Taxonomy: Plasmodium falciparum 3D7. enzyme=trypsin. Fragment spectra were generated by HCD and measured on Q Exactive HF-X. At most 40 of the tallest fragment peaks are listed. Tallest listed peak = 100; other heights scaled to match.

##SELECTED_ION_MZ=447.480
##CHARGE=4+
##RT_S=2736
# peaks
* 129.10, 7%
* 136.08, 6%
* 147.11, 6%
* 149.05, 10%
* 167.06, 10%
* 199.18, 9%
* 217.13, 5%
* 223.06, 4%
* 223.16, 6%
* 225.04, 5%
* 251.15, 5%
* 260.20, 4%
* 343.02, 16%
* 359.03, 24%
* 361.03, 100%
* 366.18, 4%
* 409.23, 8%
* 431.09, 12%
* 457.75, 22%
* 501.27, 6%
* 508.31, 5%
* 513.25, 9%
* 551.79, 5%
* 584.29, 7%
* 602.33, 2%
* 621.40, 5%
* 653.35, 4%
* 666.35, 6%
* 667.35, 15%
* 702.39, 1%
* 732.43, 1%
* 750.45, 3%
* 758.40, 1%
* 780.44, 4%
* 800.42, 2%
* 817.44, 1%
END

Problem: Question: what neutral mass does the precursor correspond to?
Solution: 1785.891 Da, found by subtracting 1.00728 from the m/z and multiplying the difference by 4.

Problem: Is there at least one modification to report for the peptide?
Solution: Nope.

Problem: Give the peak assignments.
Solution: y8 817.44 | y8^2 409.23 | y9^2 457.75 | y10^2 501.27 | y11^2 551.79 | b2 251.15 | b3 366.18 | b4 513.25 | b5 584.29 | y7-NH3 653.35 | y8-NH3 800.42 | a2 223.16

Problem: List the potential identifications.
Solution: HIDFATTSPFGGARPGR [99%]

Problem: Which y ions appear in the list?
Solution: y8, y9, y10 and y11.

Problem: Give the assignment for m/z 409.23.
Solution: The peak at m/z 409.23 is the ion y8^2, which here means the last 8 residues (FGGARPGR), charge 2+.